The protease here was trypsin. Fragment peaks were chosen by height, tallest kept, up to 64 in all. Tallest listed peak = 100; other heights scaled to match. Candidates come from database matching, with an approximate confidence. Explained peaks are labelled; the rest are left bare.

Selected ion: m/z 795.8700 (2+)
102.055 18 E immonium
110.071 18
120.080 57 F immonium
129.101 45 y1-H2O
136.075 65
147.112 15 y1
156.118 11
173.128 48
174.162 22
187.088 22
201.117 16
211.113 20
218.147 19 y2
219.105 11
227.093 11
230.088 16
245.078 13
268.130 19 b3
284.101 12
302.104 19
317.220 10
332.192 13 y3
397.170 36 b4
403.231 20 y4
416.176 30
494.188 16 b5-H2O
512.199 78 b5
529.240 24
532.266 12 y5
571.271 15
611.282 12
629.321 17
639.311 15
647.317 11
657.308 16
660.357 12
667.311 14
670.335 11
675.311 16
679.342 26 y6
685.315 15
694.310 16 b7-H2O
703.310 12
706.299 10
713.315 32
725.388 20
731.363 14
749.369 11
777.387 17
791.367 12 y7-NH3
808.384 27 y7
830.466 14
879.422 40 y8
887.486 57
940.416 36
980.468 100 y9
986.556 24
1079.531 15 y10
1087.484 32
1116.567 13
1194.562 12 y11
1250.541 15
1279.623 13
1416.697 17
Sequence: LN[Ammonia-loss]GEDVTAEFEANAK, moderate, 75%